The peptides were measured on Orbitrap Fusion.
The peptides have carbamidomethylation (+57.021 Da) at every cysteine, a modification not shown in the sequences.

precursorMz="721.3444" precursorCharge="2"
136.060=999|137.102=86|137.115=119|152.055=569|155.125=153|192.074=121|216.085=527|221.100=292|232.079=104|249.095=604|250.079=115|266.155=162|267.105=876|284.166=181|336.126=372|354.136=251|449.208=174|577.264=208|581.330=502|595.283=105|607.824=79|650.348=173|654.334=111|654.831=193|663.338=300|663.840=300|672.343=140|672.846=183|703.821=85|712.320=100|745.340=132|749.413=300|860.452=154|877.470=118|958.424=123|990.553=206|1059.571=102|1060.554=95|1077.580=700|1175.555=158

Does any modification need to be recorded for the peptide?
Yes, list phosphorylation on S7 and a heavy SILAC label on K12.

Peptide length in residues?
Its length is 12 residues.

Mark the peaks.
267.11 is b2, 1077.58 is y10-H3PO4, 249.10 is b2-H2O, 581.33 is y5, 336.13 is b3-H2O, 749.41 is y7-H3PO4, 354.14 is b3, 577.26 is b5-H2O, 990.55 is y9-H3PO4, 672.85 is parent-H3PO4 2+ M+1, 284.17 is y2, 449.21 is b4-H2O, 650.35 is y6-H3PO4, 266.16 is y2-H2O, 1175.56 is y10, 155.13 is y1, 672.34 is parent-H3PO4 2+, 137.12 is y1-H2O, 877.47 is y8-H3PO4, 607.82 is y11-H3PO4 2+

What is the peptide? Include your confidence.
#1 EHSLQVS(ph)PSLEK(+8) (near certain)